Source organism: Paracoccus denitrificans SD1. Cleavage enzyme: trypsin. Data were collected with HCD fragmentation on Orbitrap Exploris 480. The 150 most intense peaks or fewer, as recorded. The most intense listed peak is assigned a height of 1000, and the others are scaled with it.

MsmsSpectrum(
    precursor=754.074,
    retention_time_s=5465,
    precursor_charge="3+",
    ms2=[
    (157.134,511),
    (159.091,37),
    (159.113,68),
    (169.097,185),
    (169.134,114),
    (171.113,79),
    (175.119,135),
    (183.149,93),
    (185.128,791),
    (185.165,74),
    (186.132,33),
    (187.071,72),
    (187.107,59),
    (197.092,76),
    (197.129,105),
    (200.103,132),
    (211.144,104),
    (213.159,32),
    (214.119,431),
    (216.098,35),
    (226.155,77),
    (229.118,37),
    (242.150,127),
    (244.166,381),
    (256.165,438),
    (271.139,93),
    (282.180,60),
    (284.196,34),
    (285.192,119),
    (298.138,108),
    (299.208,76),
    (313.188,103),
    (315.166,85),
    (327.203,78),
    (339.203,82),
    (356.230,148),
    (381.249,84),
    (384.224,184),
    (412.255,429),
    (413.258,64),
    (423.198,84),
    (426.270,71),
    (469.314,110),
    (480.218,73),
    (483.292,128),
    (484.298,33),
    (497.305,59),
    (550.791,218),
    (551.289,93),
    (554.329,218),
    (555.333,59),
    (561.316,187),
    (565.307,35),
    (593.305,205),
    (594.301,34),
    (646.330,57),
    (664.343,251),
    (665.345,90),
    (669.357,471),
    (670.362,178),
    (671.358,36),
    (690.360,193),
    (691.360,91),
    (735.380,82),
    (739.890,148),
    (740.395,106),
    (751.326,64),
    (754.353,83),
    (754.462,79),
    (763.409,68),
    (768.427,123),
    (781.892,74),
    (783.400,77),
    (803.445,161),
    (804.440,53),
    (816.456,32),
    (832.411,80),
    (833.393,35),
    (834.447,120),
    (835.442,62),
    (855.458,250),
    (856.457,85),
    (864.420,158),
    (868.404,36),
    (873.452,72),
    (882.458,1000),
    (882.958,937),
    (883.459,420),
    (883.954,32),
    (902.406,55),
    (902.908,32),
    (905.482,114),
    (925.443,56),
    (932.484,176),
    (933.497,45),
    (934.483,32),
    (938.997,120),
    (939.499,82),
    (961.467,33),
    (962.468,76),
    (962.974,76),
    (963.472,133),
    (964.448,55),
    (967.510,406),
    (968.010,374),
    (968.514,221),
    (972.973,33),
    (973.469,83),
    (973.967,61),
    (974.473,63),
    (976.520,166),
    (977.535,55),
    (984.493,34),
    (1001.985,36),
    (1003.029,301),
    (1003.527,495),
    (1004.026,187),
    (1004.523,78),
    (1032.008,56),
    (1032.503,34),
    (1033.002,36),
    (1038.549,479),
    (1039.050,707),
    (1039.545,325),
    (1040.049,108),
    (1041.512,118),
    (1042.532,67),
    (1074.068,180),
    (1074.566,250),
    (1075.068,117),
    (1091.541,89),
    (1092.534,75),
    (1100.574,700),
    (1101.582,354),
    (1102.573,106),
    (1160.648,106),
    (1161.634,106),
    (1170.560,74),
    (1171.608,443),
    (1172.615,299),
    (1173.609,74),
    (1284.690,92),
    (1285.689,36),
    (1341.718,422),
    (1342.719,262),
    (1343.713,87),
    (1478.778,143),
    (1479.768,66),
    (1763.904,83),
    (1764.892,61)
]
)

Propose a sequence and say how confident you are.
LAAAGLPTSHGIAPAEIESWLR
ID confidence: 99%

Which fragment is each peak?
157.134 = a2 | 159.091 = imm W | 169.097 = internal AP | 171.113 = internal GL | 175.119 = y1 | 183.149 = internal LP-CO | 185.128 = b2 | 186.132 = b2 iso1 | 200.103 = internal AAG | 211.144 = internal LP | 214.119 = internal AAA | 242.150 = internal AGL | 256.165 = b3 | 271.139 = internal AAAG | 282.180 = internal IAP | 298.138 = internal PAE | 299.208 = a4 | 313.188 = internal AAGL | 327.203 = b4 | 339.203 = internal AGLP | 356.230 = a5 | 384.224 = b5 | 423.198 = internal PTSH | 469.314 = a6 | 480.218 = internal PTSHG | 497.305 = b6 | 550.791 = y9++ | 551.289 = y9++ iso1 | 561.316 = y4 | 593.305 = internal PTSHGI | 690.360 = y5 | 691.360 = y5 iso1 | 739.890 = y13++ | 740.395 = y13++ iso1 | 783.400 = y14++ | 803.445 = y6 | 873.452 = y16-H2O++ | 882.458 = y16++ | 882.958 = y16++ iso1 | 883.459 = y16++ iso2 | 883.954 = y16++ iso3 | 932.484 = y7 | 938.997 = y17++ | 939.499 = y17++ iso1 | 967.510 = y18++ | 968.010 = y18++ iso1 | 968.514 = y18++ iso2 | 976.520 = b11 | 1003.029 = y19++ | 1003.527 = y8 | 1004.523 = y8 iso1 | 1038.549 = y20++ | 1039.050 = y20++ iso1 | 1039.545 = y20++ iso2 | 1040.049 = y20++ iso3 | 1074.068 = y21++ | 1074.566 = y21++ iso1 | 1075.068 = y21++ iso2 | 1100.574 = y9 | 1101.582 = y9 iso1 | 1160.648 = b13 | 1171.608 = y10 | 1172.615 = y10 iso1 | 1173.609 = y10 iso2 | 1284.690 = y11 | 1285.689 = y11 iso1 | 1341.718 = y12 | 1342.719 = y12 iso1 | 1343.713 = y12 iso2 | 1478.778 = y13 | 1763.904 = y16

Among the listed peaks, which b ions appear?
b2, b3, b4, b5, b6, b11 and b13.

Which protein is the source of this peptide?
Glycosyl transferase, group 1 (Pden_5040, A1BC56), residues 221 to 242.